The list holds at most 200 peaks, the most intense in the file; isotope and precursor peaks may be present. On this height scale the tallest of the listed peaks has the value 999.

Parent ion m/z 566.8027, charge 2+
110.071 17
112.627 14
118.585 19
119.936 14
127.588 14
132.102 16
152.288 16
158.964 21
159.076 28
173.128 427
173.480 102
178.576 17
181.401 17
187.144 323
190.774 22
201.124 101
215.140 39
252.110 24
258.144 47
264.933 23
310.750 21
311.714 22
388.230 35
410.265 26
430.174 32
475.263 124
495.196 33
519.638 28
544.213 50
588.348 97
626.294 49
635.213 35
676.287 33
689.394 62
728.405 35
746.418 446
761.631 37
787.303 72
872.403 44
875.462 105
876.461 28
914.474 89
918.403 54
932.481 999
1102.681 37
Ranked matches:
* SLGEGTISRNV | confident, 99%
Modified residues: none | Formula: C46H81N15O18 | Precursor mass error: +2.2 ppm | Explained intensity: 77% | Bond coverage: 7 of 10 | Protein match: AP-4 complex subunit mu-1 (AP4M1, O00189) | Species: Homo sapiens | Residues whose order the peaks leave open: S1-L2, R9-V11
Assignments: [(388.230, "y3"), (475.263, "y4"), (588.348, "y5"), (689.394, "y6"), (746.418, "y7"), (875.462, "y8"), (932.481, "y9"), (201.124, "b2"), (258.144, "b3"), (728.405, "y7-H2O"), (914.474, "y9-H2O"), (173.128, "a2"), (159.076, "int(GT)"), (187.144, "int(TI-CO)"), (215.140, "int(TI)"), (876.461, "y8+i")]

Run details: The material is from Homo sapiens. Experimental condition: run type: fraction series; strain: SK-N-MC expressing HLA-A*02:01; material: cells; health: Ewing sarcoma; treatment: untreated; extract: HLA class I peptides (bb7.2 immunoprecipitation); fraction: 3. Measurement was carried out with no protease digestion. For these measurements the instrument was Orbitrap Fusion.